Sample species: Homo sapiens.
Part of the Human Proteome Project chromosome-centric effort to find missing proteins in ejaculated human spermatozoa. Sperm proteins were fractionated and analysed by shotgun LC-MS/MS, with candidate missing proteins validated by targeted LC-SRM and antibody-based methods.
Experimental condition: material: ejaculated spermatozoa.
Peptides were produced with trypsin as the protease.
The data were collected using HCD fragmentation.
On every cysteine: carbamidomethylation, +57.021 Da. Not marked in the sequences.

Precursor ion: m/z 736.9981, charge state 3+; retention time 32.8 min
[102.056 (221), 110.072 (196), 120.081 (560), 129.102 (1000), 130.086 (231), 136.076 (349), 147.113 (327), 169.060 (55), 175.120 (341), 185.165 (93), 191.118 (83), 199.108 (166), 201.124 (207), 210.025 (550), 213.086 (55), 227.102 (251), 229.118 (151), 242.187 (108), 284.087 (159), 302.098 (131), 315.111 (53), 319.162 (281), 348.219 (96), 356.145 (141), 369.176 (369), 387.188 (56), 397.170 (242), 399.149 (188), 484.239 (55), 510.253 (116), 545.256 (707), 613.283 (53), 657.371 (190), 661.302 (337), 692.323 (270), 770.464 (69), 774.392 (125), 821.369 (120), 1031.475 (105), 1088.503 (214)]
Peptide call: EGDILKPEEETM(+15.99)EFPEGDK (90%)
Chemical formula: C94H145N21O38S
Precursor error: -2.5 ppm
Matched intensity: 54%
Protein match: Thioredoxin domain-containing protein 2 (TXNDC2, Q86VQ3)
Location: 431-449
Observed mass: 2207.972 Da
Peaks accounted for: 129.102 y1-H2O, 545.256 y5, 120.081 immonium F, 147.113 y1, 319.162 y3, 692.323 y6, 397.170 b4-H2O, 130.086 y1-NH3, 102.056 a1, 399.149 internal PEGD, 284.087 b3-H2O, 356.145 internal PEE, 302.098 b3, 821.369 y7, 510.253 b5-H2O, 1031.475 y18-H2O^2, 484.239 internal KPEE, 169.060 b2-H2O